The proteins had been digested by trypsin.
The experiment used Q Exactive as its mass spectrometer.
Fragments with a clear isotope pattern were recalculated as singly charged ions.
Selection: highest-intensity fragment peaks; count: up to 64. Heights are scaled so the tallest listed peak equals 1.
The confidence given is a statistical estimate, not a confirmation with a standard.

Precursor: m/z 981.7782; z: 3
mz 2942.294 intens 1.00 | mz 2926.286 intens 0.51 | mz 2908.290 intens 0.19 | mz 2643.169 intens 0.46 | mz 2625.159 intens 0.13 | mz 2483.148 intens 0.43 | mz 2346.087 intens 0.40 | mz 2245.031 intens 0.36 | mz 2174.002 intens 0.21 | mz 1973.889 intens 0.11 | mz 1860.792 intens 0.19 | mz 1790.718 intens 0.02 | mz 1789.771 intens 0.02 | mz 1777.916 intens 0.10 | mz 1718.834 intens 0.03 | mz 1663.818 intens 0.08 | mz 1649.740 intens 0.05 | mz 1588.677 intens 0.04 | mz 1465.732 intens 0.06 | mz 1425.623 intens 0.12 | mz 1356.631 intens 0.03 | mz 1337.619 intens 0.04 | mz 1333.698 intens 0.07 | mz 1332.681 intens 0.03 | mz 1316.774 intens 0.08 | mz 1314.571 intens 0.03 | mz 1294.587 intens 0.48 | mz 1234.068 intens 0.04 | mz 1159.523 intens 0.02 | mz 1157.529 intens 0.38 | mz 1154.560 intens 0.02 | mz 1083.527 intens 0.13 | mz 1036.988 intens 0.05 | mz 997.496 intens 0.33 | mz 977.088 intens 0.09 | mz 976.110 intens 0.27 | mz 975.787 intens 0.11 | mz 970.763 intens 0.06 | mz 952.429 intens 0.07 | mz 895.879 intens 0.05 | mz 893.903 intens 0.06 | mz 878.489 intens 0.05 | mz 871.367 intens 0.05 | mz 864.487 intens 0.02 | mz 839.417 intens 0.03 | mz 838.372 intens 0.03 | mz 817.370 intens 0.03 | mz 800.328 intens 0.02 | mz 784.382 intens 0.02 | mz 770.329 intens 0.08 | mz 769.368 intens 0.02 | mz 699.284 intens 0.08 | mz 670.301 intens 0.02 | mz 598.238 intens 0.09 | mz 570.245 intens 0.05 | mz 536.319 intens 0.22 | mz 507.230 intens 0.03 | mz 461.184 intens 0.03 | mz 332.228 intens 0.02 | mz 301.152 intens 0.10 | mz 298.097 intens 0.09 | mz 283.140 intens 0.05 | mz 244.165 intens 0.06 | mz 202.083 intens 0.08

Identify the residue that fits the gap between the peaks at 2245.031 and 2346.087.
Gap of 101.056 observed, consistent with residue mass 101.048 for threonine (T).

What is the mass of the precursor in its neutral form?
It comes to 2942.313 Da, via (m/z − 1.00728) × 3.

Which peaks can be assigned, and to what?
536.319 -> y4, 839.417 -> y7 +TSD, 997.496 -> y9 +GT, 1157.529 -> y10 +C[Carbamidomethyl], 1294.587 -> y11 +H, 1425.623 -> y12 +M, 1588.677 -> y13 +Y, 838.372 -> y14++ +S, 1789.771 -> y15 +N, 1860.792 -> y16 +A, 1973.889 -> y17 +I, 1036.988 -> y18++ +V, 2174.002 -> y19 +T, 2245.031 -> y20 +A, 2346.087 -> y21 +T, 2483.148 -> y22 +H, 2643.169 -> y23 +C[Carbamidomethyl], 202.083 -> b2 +NS, 301.152 -> b3 +V, 461.184 -> b4 +C[Carbamidomethyl], 598.238 -> b5 +H, 699.284 -> b6 +T, 770.329 -> b7 +A, 871.367 -> b8 +T, 1083.527 -> b10 +VI, 1154.560 -> b11 +A, 1649.740 -> b15, 893.903 -> b16++ +H, 2625.159 -> y23-H2O, 283.140 -> b3-H2O, 952.429 -> b9-H2O, 1337.619 -> b13-H2O, 570.245 -> a5, 975.787 -> precursor-H2O+++, 976.110 -> precursor-NH3+++, 298.097 -> internal C[Carbamidomethyl]H

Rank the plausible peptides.
#1 NSVC[Carbamidomethyl]HTATVIANSYMHC[Carbamidomethyl]GTTSDTFLR (prob. 0.99)

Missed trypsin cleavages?
No missed cleavages.

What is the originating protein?
26S proteasome non-ATPase regulatory subunit 1 (NEMVEDRAFT_v1g193603, A7SUA4), residues 372 to 397.

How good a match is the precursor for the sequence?
The theoretical value, m/z 981.7776, yields a relative error of +0.6 ppm.

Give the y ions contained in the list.
y4, y7, y9, y10, y11, y12, y13, y14, y15, y16, y17, y18, y19, y20, y21, y22 and y23.